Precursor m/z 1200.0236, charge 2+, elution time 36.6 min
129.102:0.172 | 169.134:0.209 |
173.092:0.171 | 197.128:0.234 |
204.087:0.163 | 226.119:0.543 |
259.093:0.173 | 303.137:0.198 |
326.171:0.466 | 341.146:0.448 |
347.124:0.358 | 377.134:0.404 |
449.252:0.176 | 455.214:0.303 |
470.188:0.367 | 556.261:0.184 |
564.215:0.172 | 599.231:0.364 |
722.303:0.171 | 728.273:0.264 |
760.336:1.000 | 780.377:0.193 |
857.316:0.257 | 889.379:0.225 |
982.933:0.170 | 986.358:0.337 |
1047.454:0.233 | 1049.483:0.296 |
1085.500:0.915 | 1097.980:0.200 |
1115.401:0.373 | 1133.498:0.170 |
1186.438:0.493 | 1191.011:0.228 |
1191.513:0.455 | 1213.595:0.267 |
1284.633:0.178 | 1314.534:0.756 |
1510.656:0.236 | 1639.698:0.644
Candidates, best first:
  PQDEEEEEEAKPVEPVEETAD	almost certain
PTMs: none
Formula: C99H151N23O46
Mass error: +6.0 ppm
Matched intensity: 84%
Backbone bonds with an ion: 17 of 20
From protein: Mitochondrial intermembrane space import and assembly protein 40 (Chchd4, Q8VEA4)
Measured neutral mass: 2398.033 Da
Assigned peaks: 169.134 PV-CO internal, 173.092 TA internal, 197.128 PV internal, 226.119 b2, 259.093 EE internal, 326.171 PVE internal, 341.146 b3, 455.214 EPVE internal, 470.188 b4, 556.261 PVEET internal, 564.215 y5, 599.231 b5, 728.273 b6, 760.336 y7, 857.316 b7, 889.379 y8, 982.933 b17²⁺, 986.358 b8, 1047.454 b18²⁺, 1085.500 y10, 1097.980 b19²⁺, 1115.401 b9, 1133.498 b20²⁺, 1186.438 b10, 1191.011 parent-H2O²⁺, 1191.513 parent-NH3²⁺, 1213.595 y11, 1284.633 y12, 1314.534 b11, 1510.656 b13, 1639.698 b14

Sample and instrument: This sample is of Mus musculus origin. Recorded for this sample: material: brain; strain: C57BL/KS; genotype: Lepr db/+; health: lean control; time: age 15 weeks. These are peptides measured without any protease digest. Which fragmentation method? HCD.